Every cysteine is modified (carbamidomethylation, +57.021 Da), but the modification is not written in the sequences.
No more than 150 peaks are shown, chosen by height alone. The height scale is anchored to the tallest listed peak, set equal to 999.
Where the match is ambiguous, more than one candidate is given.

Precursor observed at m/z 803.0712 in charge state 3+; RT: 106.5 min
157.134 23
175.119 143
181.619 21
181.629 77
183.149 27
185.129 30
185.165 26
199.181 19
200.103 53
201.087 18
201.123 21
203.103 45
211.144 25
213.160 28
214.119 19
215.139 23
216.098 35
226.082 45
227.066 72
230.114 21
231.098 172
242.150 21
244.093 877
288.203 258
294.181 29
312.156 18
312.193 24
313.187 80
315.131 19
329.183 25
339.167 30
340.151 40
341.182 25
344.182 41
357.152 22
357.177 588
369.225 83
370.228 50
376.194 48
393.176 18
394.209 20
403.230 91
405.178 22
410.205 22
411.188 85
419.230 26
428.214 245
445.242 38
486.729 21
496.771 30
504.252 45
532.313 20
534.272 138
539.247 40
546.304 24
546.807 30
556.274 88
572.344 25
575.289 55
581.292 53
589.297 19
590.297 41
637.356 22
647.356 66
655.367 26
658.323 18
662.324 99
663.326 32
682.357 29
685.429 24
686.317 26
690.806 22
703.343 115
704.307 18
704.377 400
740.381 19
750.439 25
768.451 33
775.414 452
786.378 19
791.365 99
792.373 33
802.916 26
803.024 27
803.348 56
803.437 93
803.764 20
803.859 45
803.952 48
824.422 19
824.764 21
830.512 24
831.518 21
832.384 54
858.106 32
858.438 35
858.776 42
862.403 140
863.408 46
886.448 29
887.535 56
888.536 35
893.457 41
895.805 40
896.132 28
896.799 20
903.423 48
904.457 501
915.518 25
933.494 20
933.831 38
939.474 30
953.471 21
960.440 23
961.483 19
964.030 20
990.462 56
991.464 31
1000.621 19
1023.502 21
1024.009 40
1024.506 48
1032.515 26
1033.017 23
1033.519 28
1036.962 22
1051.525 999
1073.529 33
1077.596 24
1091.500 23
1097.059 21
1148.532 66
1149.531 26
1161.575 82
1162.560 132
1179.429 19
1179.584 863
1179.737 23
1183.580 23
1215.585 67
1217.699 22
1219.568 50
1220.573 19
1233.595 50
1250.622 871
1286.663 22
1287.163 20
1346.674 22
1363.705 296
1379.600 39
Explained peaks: y1 +R = 175.12, y3 +SN = 376.19, y4 +Q = 504.25, y5 +A = 575.29, y6 +S = 662.32, y7 +E = 791.37, y8 +A = 862.40, y9 +Q = 990.46, y10 +T = 1091.50, y11 +G = 1148.53, y12 +A = 1219.57, y13 +C = 1379.60, y19++ = 1032.52, b2 +TE = 231.10, b3 +L = 344.18, b6 +PLT = 655.37, b7 +L = 768.45, b8 +F = 915.52, y9-H2O++ = 486.73, y19-H2O++ = 1023.50, y19-NH3++ = 1024.01, b6-H2O = 637.36, b7-H2O = 750.44, a2 = 203.10, y6 iso1 = 663.33, y7 iso1 = 792.37, y8 iso1 = 863.41, y9 iso1 = 991.46, y19-NH3++ iso1 = 1024.51, y19++ iso1 = 1033.02, y19++ iso2 = 1033.52, y11 iso1 = 1149.53, y12 iso1 = 1220.57
Peptide matches: {"TELPLTLFLCAGTQAESAQSNR": 0.90}
Theoretical neutral mass: 2406.1849 Da; Mass error: +2.8 ppm; Bond coverage: 17 of 21; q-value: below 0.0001; Observed mass: 2406.192 Da; Order not shown by the fragments: T1-E2, P4-T6, S20-N21
Probable co-eluting peptide: DQLAQFEAGLMDLR, 2+, precursor 803.90. Ions: b2 = 244.09, y2 = 288.20, b3 = 357.18, y3 = 403.23, b4 = 428.21, y4 = 534.27, b5 = 556.27, y5 = 647.36, b6 = 703.34, y6 = 704.38, y7 = 775.41, b7 = 832.38, b8 = 903.42, y8 = 904.46, b9 = 960.44, y9 = 1051.53, b10 = 1073.53, y10 = 1179.58, y11 = 1250.62, y12 = 1363.71

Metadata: The analysed material came from Cricetulus griseus. Sample conditions: strain: CHO-K1GS (non-antibody producing); material: cell pellet; medium: CD FortiCHO with 4 mM L-glutamine; treatment: cycloheximide before harvest; dose: 100 µg/ml for 5 min; time: 96 h (exponential phase). Proteins were subjected to digestion with trypsin. MS instrument: Orbitrap Eclipse | fragmentation: HCD.